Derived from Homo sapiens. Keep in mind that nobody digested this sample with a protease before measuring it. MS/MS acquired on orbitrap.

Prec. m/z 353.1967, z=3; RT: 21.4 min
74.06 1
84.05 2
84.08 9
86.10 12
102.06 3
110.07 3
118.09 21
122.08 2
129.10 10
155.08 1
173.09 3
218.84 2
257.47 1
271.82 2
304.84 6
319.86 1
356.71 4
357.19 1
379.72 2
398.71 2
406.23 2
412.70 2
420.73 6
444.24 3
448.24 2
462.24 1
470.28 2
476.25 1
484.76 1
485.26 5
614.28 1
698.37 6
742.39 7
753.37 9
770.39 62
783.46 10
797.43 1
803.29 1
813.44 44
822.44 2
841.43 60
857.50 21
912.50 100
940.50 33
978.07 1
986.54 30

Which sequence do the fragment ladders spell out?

Precursor record: m/z 353.1967 | charge 3+ | neutral mass 1056.568 Da.

y ions in order from the C-terminus, measured from water plus a proton (19.018):
y1 118.09: +99.07 = V
y? 857.50: +739.41 = a gap, left open
y? 986.54: +129.04 = E
Remainder from the last y ion to MH+: 71.04 = A

From a start of one proton (1.007), the b ions read from the N-terminal end:
b? 357.19: +356.18 = a gap, left open
b? 770.39: +413.20 = a gap, left open
b? 841.43: +71.04 = A
b? 940.50: +99.07 = V
The whole peptide (MH+ - H2O) lies 99.06 above the last b ion, matching V

Given the precursor mass, the b ion at 357.19 and the y ion at 857.50 break bonds that are 156.11 apart: R

So far the sequence reads AER{413.20}AVV, with masses in place of the unread parts.

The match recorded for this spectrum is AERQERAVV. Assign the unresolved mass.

QER accounts for the 413.20 gap (calc. 413.202).
The peptide's calculated mass is 1056.568 Da.

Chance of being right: 0.99
Assignments:
84.05 Imm-E-H2O
102.06 Imm-E
118.09 y1+
173.09 a2+
357.19 b3+
412.70 b7-NH3++
462.24 b8-NH3++
484.76 y8-H2O++
485.26 y8-NH3++
742.39 a6+
753.37 b6-NH3+
770.39 b6+
813.44 a7+
841.43 b7+
857.50 y7+
912.50 a8+
940.50 b8+
986.54 y8+